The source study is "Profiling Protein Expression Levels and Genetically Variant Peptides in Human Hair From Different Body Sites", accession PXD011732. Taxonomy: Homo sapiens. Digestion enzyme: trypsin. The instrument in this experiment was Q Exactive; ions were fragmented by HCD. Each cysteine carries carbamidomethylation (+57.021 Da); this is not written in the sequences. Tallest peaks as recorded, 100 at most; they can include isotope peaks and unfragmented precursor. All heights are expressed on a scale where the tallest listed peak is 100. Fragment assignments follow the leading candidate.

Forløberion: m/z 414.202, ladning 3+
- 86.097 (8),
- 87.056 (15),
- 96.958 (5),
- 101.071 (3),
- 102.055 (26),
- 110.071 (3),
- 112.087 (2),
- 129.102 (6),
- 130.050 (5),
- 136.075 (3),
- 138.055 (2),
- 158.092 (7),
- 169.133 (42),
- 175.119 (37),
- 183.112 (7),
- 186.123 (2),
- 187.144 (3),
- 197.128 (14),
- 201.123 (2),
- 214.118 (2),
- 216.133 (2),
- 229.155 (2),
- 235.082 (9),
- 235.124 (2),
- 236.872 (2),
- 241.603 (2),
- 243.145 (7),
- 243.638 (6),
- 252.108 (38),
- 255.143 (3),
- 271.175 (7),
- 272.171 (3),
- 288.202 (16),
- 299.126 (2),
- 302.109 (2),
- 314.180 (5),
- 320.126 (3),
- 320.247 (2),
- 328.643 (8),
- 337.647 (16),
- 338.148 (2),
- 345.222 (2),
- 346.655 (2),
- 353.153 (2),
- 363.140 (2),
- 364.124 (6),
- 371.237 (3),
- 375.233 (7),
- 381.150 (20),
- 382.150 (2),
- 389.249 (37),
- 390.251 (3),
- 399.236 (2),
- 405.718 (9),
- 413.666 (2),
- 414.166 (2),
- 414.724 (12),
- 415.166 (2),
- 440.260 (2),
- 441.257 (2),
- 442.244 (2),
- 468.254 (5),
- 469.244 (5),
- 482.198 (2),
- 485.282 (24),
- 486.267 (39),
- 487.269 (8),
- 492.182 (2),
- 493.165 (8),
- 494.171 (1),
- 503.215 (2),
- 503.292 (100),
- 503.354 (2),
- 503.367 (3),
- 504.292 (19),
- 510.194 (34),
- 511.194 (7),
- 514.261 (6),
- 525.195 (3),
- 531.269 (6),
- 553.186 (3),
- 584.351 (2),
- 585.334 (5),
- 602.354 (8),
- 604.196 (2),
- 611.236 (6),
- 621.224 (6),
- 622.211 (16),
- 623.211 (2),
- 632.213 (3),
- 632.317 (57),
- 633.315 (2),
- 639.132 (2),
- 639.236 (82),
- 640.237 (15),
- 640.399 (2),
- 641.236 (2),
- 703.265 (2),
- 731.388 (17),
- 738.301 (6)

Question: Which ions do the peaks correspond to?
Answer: 175.119 -> y1, 288.202 -> y2, 389.249 -> y3, 503.292 -> y4, 602.354 -> y5, 252.108 -> b2, 381.150 -> b3, 510.194 -> b4, 639.236 -> b5, 738.301 -> b6, 158.092 -> y1-NH3, 271.175 -> y2-NH3, 371.237 -> y3-H2O, 186.123 -> y3-H2O^2, 485.282 -> y4-H2O, 486.267 -> y4-NH3, 243.145 -> y4-H2O^2, 243.638 -> y4-NH3^2, 584.351 -> y5-H2O, 585.334 -> y5-NH3, 235.082 -> b2-NH3, 363.140 -> b3-H2O, 364.124 -> b3-NH3, 492.182 -> b4-H2O, 493.165 -> b4-NH3, 621.224 -> b5-H2O, 622.211 -> b5-NH3, 87.056 -> a1, 353.153 -> a3, 482.198 -> a4, 611.236 -> a5, 214.118 -> int(VN), 525.195 -> int(HEEE), 86.097 -> imm L/I, 102.055 -> imm E, 110.071 -> imm H, 112.087 -> imm R-NH3, 382.150 -> b3 iso1, 390.251 -> y3 iso1, 487.269 -> y4-NH3 iso1, 494.171 -> b4-NH3 iso1, 504.292 -> y4 iso1, 511.194 -> b4 iso1, 623.211 -> b5-NH3 iso1, 640.237 -> b5 iso1, 641.236 -> b5 iso2

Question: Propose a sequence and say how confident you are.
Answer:
- NHEEEVNTLR | 0.99

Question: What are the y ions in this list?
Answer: y1, y2, y3, y4 and y5.